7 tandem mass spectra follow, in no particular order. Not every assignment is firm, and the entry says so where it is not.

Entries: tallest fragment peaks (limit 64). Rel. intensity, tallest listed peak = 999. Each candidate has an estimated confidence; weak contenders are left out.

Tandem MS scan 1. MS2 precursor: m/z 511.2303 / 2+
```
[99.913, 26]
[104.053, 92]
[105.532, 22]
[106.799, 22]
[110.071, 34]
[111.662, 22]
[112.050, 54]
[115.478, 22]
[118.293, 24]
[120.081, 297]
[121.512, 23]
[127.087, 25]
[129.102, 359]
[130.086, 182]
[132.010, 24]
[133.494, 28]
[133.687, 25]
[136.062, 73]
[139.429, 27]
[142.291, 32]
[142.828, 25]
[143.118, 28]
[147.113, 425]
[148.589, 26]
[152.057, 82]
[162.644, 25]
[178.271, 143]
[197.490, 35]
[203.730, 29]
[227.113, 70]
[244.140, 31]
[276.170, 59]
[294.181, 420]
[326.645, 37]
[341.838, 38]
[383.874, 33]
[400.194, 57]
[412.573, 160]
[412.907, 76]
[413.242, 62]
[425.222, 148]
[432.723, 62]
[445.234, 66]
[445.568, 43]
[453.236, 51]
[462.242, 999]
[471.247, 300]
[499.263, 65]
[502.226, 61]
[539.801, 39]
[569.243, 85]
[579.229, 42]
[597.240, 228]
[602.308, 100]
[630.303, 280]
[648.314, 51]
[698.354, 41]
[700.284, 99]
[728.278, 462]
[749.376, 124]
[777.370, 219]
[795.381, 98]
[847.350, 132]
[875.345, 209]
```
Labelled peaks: 147.113 y1+ +K, 294.181 y2+ +F, 425.222 y3+ +M, 244.140 b2+ +SR, 597.240 b5+ +S(+79.97)SV, 728.278 b6+ +M, 875.345 b7+ +F, 129.102 y1-H2O+, 130.086 y1-NH3+, 276.170 y2-H2O+, 227.113 b2-NH3+, 400.194 b4-H3PO4+, 499.263 b5-H3PO4+, 579.229 b5-H2O+, 630.303 b6-H3PO4+, 777.370 b7-H3PO4+, 569.243 a5+, 700.284 a6+, 847.350 a7+, 462.242 prec-H3PO4++, 502.226 prec-H2O++, 104.053 M immonium, 120.081 F immonium
Hits:
1. SRS(+79.97)SVMFK, 65%
2. SRSS(+79.97)VMFK, 20%
3. S(+79.97)RSSVMFK, 10%
The site of the modification is ambiguous.

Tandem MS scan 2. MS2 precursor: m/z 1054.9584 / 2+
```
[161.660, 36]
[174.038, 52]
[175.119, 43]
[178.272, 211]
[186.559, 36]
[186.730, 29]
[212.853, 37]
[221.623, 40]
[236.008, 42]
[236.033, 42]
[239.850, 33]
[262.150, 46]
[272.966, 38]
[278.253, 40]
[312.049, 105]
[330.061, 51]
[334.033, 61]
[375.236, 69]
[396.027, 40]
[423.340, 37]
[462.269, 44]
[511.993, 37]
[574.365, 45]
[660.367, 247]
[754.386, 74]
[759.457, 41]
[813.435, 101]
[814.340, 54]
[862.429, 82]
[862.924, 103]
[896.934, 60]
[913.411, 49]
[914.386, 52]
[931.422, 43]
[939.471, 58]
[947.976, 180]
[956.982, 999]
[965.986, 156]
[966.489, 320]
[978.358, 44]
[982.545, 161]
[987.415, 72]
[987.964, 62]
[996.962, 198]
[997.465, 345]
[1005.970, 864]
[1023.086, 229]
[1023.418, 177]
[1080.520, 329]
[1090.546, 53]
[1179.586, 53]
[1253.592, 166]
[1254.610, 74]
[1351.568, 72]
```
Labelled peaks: 175.119 y1+ +R, 262.150 y2+ +S, 375.236 y3+ +L, 462.269 y4+ +S, 660.367 y6+ +PT, 1080.520 y9+ +PRS(+79.97), 1179.586 y10+ +V, 754.386 y13++ +NIT, 862.429 y15++ +SE, 982.545 y9-H3PO4+, 813.435 y15-H3PO4++, 896.934 y16-H3PO4++, 931.422 b9-H3PO4+, 1351.568 b12-H3PO4+, 1005.970 prec-H3PO4++, 862.924 y15++ isotope
Hits:
1. SMS(+79.97)SENITVPRS(+79.97)PTSLSR, 80%
2. S(+79.97)MSSENITVPRS(+79.97)PTSLSR, 10%
The site of the modification is ambiguous.

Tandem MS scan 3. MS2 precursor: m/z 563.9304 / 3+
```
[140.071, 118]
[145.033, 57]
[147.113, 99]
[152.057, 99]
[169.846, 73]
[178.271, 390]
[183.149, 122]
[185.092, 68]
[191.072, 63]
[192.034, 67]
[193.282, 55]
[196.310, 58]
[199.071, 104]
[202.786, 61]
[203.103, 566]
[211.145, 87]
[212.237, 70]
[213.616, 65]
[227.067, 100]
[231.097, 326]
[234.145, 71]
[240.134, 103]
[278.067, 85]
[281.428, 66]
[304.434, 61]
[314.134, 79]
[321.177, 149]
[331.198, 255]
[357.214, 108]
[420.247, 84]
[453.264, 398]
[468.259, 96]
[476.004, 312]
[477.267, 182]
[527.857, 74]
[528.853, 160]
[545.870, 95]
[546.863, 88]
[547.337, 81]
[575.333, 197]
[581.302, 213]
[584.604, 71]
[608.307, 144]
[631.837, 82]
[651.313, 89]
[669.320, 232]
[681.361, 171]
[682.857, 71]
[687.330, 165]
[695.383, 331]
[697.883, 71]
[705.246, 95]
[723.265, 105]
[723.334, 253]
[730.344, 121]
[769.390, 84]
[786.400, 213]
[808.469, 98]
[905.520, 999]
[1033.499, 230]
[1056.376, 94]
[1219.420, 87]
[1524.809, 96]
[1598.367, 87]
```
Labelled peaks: 147.113 y1+ +K, 234.145 y2+ +S, 321.177 y3+ +S, 420.247 y4+ +V, 477.267 y5+ +G, 608.307 y6+ +M, 723.334 y7+ +D, 730.344 y13++, 231.097 b2+ +TE, 1033.499 y10-H3PO4+, 581.302 y11-H3PO4++, 681.361 y13-H3PO4++, 314.134 b3-H2O+, 203.103 a2+
Hits:
1. TETVKS(+79.97)LQDMGVSSK, 98%
Error: +0.1 ppm

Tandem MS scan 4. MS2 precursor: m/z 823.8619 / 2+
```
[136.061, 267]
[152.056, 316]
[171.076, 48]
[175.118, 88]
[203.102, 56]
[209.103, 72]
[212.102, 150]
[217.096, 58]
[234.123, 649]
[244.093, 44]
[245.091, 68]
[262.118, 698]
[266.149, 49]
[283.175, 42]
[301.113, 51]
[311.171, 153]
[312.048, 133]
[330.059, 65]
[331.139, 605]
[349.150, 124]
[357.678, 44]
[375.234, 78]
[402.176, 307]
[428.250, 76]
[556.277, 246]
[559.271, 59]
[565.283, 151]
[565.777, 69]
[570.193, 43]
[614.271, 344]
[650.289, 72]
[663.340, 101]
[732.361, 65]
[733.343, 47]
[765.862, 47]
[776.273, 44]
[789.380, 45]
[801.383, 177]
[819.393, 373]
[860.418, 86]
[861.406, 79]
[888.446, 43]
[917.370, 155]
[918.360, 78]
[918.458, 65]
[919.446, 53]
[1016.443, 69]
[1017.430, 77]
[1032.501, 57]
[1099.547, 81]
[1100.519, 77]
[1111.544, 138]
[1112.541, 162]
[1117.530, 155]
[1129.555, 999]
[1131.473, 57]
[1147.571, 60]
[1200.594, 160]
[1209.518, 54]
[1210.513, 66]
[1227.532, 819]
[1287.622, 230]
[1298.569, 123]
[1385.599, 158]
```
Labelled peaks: 175.118 y1+ +R, 375.234 y3+ +SL, 663.340 y6+ +SSN, 917.370 y8+ +SS(+79.97), 1016.443 y9+ +V, 1227.532 y11+ +PN, 614.271 y11++, 1298.569 y12+ +A, 1385.599 y13+ +S, 262.118 b2+ +NF, 349.150 b3+ +S, 732.361 y7-H3PO4+, 819.393 y8-H3PO4+, 918.458 y9-H3PO4+, 1032.501 y10-H3PO4+, 1129.555 y11-H3PO4+, 1209.518 y11-H2O+, 1210.513 y11-NH3+, 565.283 y11-H3PO4++, 1200.594 y12-H3PO4+, 1287.622 y13-H3PO4+, 245.091 b2-NH3+, 331.139 b3-H2O+, 402.176 b4-H2O+, 234.123 a2+, 212.102 internal PN, 311.171 internal PNV, 565.777 y11-H3PO4++ isotope, 918.360 y8+ isotope, 919.446 y9-H3PO4+ isotope, 1017.430 y9+ isotope
Hits:
1. NFSAPNVSS(+79.97)SSNSLR, 80%
2. NFSAPNVS(+79.97)SSSNSLR, 10%
3. NFSAPNVSSS(+79.97)SNSLR, 5%
The site of the modification is ambiguous.

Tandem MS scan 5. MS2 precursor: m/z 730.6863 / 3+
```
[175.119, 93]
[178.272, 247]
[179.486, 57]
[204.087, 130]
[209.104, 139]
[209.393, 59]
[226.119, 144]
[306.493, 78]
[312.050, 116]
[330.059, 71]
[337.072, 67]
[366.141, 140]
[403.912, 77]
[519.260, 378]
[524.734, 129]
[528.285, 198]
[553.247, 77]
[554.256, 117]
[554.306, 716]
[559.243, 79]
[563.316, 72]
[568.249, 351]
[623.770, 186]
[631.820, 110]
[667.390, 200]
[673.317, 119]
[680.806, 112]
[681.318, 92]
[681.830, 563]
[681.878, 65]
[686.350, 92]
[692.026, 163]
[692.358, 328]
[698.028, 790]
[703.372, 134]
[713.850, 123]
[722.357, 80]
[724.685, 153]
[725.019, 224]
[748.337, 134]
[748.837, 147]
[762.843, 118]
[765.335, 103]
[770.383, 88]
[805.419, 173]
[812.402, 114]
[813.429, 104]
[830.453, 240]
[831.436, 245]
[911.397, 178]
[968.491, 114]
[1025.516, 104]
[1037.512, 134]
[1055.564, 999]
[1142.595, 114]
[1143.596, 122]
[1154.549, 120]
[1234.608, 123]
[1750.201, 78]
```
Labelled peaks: none made
Hits: no confident match

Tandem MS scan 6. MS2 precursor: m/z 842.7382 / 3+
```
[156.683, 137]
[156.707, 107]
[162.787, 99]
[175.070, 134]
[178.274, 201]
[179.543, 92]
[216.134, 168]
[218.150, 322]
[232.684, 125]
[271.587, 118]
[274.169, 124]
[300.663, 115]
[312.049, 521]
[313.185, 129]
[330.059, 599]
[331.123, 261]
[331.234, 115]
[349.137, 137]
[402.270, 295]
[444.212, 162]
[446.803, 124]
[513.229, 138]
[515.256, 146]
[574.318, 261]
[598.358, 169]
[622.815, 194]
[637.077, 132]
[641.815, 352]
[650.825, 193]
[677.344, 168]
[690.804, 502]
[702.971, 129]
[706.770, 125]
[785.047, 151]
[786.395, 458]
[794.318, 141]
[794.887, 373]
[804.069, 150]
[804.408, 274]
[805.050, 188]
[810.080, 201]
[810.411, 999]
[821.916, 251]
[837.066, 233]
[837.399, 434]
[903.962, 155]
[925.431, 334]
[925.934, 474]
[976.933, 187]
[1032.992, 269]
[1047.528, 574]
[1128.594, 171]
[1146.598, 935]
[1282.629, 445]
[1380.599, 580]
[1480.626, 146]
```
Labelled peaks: none made
Hits: no peptide assigned

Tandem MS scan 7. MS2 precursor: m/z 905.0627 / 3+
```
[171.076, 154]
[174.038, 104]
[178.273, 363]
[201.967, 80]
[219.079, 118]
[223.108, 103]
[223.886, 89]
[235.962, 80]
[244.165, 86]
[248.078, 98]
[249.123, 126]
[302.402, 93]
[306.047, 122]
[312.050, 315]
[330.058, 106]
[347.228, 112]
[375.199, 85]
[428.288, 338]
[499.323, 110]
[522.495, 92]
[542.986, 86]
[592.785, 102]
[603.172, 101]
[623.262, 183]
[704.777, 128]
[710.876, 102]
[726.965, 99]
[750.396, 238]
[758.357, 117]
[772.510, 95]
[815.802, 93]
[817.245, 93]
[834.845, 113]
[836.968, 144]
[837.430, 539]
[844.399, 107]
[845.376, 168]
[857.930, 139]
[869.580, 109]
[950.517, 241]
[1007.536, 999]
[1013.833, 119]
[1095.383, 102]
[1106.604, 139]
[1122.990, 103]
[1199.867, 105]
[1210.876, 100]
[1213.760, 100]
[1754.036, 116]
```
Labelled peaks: none made
Hits: unknown

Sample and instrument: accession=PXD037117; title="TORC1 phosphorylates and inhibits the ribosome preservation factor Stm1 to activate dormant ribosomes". Organisms in this study: Saccharomyces cerevisiae and Homo sapiens. Mass spectrometer used: Orbitrap Fusion Lumos.